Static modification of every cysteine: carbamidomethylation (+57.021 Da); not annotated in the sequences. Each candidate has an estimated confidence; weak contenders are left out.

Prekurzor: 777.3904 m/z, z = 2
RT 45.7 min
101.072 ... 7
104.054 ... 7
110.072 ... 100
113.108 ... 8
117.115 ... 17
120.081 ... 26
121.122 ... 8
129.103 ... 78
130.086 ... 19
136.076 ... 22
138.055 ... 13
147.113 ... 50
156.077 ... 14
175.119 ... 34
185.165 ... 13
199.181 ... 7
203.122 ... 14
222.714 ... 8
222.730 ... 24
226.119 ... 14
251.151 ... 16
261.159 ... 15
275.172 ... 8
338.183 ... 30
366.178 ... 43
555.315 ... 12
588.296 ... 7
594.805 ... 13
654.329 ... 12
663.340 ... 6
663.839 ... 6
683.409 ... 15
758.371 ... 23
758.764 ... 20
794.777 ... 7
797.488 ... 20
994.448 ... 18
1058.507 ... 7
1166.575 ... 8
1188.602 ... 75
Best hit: N[Deamidated]LHPQSWTQSNIK
ID confidence: probable, 90%
Modifications: deamidation on N1
Formula: C68H104N20O22
Monoisotopic mass: 1552.7634 Da
Matched intensity: 56%
Bond coverage: 3 of 12
Protein: Leucine--tRNA ligase, mitochondrial (LARS2, Q15031)
Location: 143-155
Taxon: Homo sapiens
Observed mass: 1552.766 Da
Residues the ladder does not order: N1-L2, P4-I12
Explained peaks:
* 101.07 = immonium Q
* 110.07 = immonium H
* 129.10 = y1-H2O+
* 130.09 = y1-NH3+
* 147.11 = y1+
* 226.12 = internal PQ
* 251.15 = internal LH
* 338.18 = a3+
* 366.18 = b3+
* 594.81 = y10++
* 654.33 = y11-H2O++
* 663.34 = y11++
* 663.84 = y11++ isotope
* 1188.60 = y10+

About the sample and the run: The sample is from Homo sapiens. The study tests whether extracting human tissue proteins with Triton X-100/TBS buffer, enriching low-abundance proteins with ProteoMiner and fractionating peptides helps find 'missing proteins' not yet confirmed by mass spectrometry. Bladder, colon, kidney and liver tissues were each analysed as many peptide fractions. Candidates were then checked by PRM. The sample: material: kidney tissue; method: LC-MS/MS, Q Exactive HF. Digestion enzyme: trypsin. Ion dissociation was performed by HCD.